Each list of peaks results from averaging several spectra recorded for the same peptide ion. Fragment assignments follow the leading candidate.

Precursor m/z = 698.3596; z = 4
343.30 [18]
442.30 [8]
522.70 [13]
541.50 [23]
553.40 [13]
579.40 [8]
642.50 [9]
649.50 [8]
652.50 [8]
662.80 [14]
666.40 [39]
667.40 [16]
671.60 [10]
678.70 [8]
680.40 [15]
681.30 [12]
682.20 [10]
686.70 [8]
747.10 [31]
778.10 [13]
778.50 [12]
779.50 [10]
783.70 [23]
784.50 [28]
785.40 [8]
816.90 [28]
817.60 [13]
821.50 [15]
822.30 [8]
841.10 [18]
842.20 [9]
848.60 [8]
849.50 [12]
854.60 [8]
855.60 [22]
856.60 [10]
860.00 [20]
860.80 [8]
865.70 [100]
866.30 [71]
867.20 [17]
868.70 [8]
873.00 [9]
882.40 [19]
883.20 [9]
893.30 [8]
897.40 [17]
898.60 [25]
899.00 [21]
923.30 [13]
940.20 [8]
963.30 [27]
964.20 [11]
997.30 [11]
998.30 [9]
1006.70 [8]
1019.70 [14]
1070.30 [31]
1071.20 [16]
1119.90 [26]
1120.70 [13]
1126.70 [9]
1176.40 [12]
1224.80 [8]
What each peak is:
- 865.70: y23³⁺
- 866.30: b8
- 666.40: y6
- 747.10: y20³⁺ or b13²⁺
- 1070.30: y19²⁺
- 963.30: y17²⁺
- 1119.90: y20²⁺
- 541.50: y10²⁺
- 855.60: b15²⁺
- 882.40: b24³⁺
- 841.10: y15²⁺
- 343.30: y3
- 867.20: b8 isotope
- 667.40: y6 isotope
- 1019.70: y18²⁺
- 553.40: b5
- 1176.40: y21²⁺
- 849.50: b8-NH3 or b23³⁺
- 642.50: y17³⁺
- 649.50: y12²⁺
- 652.50: b6
- 1006.70: b18²⁺
- 1224.80: b22²⁺
- 442.30: y4
- 893.30: y8
- 848.60: b8-H2O
- 579.40: y5
Matches:
1) PVDQIVTLMLDHMTDTSNISHVPVK | confident
Modifications: none
Matched intensity: 55%
Bond coverage: 16 of 24
From protein: Triokinase/FMN cyclase (Tkfc, Q4KLZ6)
Protein positions: 233-257
Organism: Rattus norvegicus

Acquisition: Species of origin: Rattus norvegicus. The fragments were produced by CID. Fragment tolerance: 0.5 m/z.